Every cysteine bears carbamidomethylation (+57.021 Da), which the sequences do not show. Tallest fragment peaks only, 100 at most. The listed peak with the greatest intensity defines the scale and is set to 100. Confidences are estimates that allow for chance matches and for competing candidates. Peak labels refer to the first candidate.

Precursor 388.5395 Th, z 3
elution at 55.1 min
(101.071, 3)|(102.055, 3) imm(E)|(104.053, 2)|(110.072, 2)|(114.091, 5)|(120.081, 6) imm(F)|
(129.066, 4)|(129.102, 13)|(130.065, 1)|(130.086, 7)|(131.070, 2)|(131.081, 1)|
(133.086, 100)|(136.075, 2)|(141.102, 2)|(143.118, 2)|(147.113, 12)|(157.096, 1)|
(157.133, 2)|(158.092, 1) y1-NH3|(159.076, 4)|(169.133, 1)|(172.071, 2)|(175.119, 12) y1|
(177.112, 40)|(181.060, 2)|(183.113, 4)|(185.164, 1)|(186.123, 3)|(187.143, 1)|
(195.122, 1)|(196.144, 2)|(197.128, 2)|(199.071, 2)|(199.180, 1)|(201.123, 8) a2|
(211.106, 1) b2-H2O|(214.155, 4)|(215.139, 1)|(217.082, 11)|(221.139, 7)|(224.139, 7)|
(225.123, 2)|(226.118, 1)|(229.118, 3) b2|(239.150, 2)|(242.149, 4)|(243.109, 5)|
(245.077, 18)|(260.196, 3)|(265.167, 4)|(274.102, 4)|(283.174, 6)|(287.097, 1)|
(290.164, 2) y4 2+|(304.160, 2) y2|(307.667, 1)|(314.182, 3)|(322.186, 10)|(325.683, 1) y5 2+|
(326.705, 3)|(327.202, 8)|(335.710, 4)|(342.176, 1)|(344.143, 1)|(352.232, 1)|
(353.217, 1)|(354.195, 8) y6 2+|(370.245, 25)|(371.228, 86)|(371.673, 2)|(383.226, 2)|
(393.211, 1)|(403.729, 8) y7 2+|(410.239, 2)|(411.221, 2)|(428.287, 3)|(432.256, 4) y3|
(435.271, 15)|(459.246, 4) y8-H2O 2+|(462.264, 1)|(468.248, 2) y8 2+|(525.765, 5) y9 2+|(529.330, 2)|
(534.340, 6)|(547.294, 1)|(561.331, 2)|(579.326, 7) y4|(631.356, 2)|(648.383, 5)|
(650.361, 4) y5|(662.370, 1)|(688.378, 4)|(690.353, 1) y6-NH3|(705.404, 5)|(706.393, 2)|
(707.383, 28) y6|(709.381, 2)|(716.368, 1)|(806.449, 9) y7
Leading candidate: IDEVGAFKER
Est. probability: 99%
Close rivals: none
Molecular formula: C51H82N14O17 | Precursor error: -1.3 ppm | Bonds covered: 9 of 9 | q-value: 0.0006 | Organism: Mus musculus | Stretches of unproven order: none

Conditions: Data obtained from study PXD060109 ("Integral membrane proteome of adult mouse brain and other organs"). Species: Mus musculus. Label-free quantitative proteomics of integral membrane fractions from brain and other organs of adult wild-type mice, used to compare the abundance of calcium transport systems (PMCA, NCX, SERCA) across tissues. There is one run per tissue. The sample: genotype: wild type; material: skeletal muscle; extract: integral membrane fraction (carbonate-extracted); time: adult. Protease: trypsin.